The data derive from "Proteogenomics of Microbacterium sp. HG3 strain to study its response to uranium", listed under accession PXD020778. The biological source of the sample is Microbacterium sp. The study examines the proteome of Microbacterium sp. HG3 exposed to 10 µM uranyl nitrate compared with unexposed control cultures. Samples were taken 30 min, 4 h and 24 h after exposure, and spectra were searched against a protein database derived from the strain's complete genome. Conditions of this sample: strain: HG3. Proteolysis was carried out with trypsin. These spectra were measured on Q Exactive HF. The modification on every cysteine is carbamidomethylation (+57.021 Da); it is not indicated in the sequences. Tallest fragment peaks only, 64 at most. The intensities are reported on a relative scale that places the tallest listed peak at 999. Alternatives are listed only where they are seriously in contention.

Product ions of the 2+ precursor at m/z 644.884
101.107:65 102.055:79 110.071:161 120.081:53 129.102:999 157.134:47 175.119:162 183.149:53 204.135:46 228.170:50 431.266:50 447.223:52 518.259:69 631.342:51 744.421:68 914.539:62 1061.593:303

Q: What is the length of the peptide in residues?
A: It contains 13 residues.

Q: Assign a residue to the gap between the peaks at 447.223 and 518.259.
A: Gap 71.036: alanine (A), residue mass 71.037.

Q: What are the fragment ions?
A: 129.102: y1-H2O | 1061.593: y11 | 102.055: imm E | 518.259: y6 | 744.421: y8 | 101.107: a1 | 914.539: y10 | 120.081: imm F | 447.223: y5 | 631.342: y7 | 228.170: b2 | 431.266: int(FGII) | 204.135: y2

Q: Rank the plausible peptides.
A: KVFGIILAGGEGK [confident]

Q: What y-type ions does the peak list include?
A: y2, y5, y6, y7, y8, y10 and y11.

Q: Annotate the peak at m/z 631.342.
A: The ion y7 gives the peak at m/z 631.342; it corresponds to the last 7 residues (LAGGEGK), charge 1+.

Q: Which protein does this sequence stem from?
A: Glucose-1-phosphate adenylyltransferase (glgC, A0A2T7WLQ3, Microbacterium testaceum), residues 6 to 18 (other genes whose proteins hold it: 1).

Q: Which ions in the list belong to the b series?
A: b2.